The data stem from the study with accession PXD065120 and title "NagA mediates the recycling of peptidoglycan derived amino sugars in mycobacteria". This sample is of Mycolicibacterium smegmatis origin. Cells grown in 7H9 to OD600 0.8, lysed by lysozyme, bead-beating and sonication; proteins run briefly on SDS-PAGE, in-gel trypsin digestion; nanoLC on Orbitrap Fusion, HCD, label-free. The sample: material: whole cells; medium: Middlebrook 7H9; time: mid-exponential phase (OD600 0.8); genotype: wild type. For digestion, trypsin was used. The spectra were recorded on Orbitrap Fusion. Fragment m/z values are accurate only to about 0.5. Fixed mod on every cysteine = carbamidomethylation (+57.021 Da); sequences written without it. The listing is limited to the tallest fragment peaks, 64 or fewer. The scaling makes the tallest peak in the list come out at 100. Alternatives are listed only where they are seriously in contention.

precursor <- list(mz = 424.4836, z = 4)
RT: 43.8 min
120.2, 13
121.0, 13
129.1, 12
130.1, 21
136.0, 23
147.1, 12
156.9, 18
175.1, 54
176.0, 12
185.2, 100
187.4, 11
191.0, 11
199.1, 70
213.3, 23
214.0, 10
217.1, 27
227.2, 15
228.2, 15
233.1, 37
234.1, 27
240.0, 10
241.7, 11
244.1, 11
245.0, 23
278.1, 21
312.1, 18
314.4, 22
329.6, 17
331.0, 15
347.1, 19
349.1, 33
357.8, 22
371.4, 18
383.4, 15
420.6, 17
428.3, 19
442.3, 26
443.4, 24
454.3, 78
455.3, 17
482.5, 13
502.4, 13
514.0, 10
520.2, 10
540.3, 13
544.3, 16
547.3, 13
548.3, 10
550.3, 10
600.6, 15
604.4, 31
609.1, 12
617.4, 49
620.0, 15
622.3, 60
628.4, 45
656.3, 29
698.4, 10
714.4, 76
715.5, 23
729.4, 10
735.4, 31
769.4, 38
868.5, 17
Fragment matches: 175.1 [y1 +R], 312.1 [y2 +H], 383.4 [y3 +A], 454.3 [y4 +A], 617.4 [y5 +Y], 714.4 [y6 +P], 213.3 [b2 +VI], 550.3 [b5 +LSH], 868.5 [b9], 482.5 [b10-18^2], 185.2 [a2], 120.2 [imm. F], 136.0 [imm. Y], 455.3 [y4 isotope], 715.5 [y6 isotope]
Putative peptide: VILSHGGGFLPYAAHR
P(correct): 0.99
PTMs: none; Molecular formula: C79H119N23O19; Calculated monoisotopic mass: 1693.9053 Da; Precursor mass error: +0.0 ppm; Cleavages seen: 9 of 15; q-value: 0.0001; Source protein: Amidohydrolase 2 (MSMEG_4043, A0QZJ1); Organism: Mycolicibacterium smegmatis